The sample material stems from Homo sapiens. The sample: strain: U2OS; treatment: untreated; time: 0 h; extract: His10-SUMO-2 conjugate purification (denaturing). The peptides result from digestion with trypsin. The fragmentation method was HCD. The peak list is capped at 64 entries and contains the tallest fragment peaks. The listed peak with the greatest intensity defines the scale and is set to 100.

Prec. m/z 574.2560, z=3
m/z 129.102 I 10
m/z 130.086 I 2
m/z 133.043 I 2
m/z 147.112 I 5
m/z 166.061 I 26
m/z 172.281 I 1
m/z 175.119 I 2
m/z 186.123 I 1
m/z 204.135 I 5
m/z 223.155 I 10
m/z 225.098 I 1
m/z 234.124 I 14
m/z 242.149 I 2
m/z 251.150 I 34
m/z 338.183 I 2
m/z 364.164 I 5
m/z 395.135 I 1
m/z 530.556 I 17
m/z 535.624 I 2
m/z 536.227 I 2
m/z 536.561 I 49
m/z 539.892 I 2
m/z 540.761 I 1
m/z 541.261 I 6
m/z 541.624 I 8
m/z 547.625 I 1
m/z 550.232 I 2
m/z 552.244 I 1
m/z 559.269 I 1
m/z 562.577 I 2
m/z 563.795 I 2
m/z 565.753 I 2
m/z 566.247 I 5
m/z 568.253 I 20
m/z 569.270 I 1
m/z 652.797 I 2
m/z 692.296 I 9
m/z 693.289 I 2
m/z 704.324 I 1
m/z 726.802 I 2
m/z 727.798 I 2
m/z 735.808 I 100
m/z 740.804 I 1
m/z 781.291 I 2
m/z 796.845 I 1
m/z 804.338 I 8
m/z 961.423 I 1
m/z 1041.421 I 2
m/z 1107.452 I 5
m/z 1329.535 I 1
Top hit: IHSGERPYAC[Carbamidomethyl]GEC[Carbamidomethyl]GK, probability 0.50 / LHSGERPYAC[Carbamidomethyl]GEC[Carbamidomethyl]GK, probability 0.50
The sequence fits with Ile and with Leu.
Labelled peaks under the best match:
y1-H2O: 129.102
y1-NH3: 130.086
immonium C(cam): 133.043
y1: 147.112
y2-H2O: 186.123
y2: 204.135
a2: 223.155
internal HS: 225.098
b2: 251.150
b3: 338.183
y3: 364.164
y14(3+): 536.561
y5: 550.232
precursor-H2O(3+): 568.253
y12(2+): 692.296
y13-H2O(2+): 726.802
y13(2+): 735.808
y7: 781.291
y14(2+): 804.338
y9: 1041.421